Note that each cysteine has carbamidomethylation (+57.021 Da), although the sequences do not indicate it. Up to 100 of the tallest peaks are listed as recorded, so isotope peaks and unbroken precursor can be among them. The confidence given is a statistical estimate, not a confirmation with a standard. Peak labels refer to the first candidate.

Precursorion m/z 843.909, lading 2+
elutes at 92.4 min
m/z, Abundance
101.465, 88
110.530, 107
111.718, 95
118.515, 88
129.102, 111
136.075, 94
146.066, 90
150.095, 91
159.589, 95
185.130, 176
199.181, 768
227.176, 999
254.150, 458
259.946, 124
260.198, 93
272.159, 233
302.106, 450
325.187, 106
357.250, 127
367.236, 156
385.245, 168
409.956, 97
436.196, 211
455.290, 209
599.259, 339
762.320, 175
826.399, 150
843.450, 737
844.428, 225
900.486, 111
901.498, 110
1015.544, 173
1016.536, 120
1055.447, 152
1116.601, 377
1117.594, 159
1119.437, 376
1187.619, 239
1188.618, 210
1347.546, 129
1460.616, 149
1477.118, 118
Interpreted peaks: y3 +NM[+15.9949]R at 436.196; y4 +Y at 599.259; y5 +Y at 762.320; y8 +NDQ at 1119.437; y10 +DL at 1347.546; y11 +L at 1460.616; b2 +LI at 227.176; b4 +LD at 455.290; y8-CH4SO at 1055.447; a2 at 199.181; imm. Y at 136.075
Proposed peptide: LILDLNDQYYNM[+15.9949]R
Confidence: high
Mods: oxidation on M12
Elemental formula: C74H115N19O24S
Calculated monoisotopic mass: 1685.8083 Da
Bond coverage: 7 of 12
Protein match: Peptidase T (pepT, A0A3Q8CYM1)
Position in protein: 317-329
Species: Liquorilactobacillus hordei
Residues whose order the peaks leave open: N6-Q8, N11-R13

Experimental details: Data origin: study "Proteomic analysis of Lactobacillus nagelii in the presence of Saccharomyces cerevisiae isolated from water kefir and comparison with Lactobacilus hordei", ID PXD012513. Conditions of this sample: organism: Liquorilactobacillus hordei; strain: TMW 1.1822; material: whole culture cells; treatment: none (single culture); time: 10 hour; medium: water kefir medium. The proteins had been digested by trypsin. The peptide ions were fragmented by HCD; the mass spectrometer was Q Exactive HF.